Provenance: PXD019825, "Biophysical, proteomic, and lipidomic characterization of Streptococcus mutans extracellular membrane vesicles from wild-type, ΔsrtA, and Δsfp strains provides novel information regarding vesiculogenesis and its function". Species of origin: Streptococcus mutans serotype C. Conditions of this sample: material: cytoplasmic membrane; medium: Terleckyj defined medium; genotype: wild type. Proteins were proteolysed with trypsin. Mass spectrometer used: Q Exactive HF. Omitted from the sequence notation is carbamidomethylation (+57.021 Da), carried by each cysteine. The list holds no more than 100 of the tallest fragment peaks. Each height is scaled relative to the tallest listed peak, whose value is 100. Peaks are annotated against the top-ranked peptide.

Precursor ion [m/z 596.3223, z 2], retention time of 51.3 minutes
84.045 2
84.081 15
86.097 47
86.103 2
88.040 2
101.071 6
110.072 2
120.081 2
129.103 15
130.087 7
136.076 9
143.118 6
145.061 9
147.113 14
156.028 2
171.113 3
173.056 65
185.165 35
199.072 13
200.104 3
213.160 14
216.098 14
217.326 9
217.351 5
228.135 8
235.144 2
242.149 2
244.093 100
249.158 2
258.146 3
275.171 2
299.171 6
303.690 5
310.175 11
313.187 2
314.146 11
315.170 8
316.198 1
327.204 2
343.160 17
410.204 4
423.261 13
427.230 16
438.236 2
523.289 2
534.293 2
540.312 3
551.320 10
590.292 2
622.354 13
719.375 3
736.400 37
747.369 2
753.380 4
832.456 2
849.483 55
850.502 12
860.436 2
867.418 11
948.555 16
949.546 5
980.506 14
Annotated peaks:
| m/z | ion |
|---|---|
| 147.113 | y(1) +K |
| 310.175 | y(2) +Y |
| 423.261 | y(3) +L |
| 551.320 | y(4) +Q |
| 622.354 | y(5) +A |
| 736.400 | y(6) +N |
| 849.483 | y(7) +I |
| 948.555 | y(8) +V |
| 173.056 | b(2) +DG |
| 244.093 | b(3) +A |
| 343.160 | b(4) +V |
| 129.103 | y(1)-H2O |
| 130.087 | y(1)-NH3 |
| 534.293 | y(4)-NH3 |
| 719.375 | y(6)-NH3 |
| 832.456 | y(7)-NH3 |
| 438.236 | b(5)-H2O |
| 88.040 | a(1) |
| 145.061 | a(2) |
| 216.098 | a(3) |
| 143.118 | internal-AV-CO |
| 171.113 | internal-AV |
| 185.165 | internal-VI-CO |
| 200.104 | internal-AQ |
| 213.160 | internal-VI |
| 228.135 | internal-IN |
| 242.149 | internal-QL |
| 299.171 | internal-INA |
| 313.187 | internal-AQL |
| 314.146 | internal-NAQ |
| 327.204 | internal-VIN |
| 427.230 | internal-INAQ |
| 84.045 | immonium Q-NH3 |
| 84.081 | immonium K-NH3 |
| 86.097 | immonium L/I |
| 101.071 | immonium Q |
| 136.076 | immonium Y |
Best hit: DGAVINAQLYK (confidence 99%)
Calculated monoisotopic mass: 1190.6295 Da
Error: +0.4 ppm
Intensity explained: 83%
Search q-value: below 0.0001
Organism: Streptococcus mutans
Order not fixed by the main ion series: D1-G2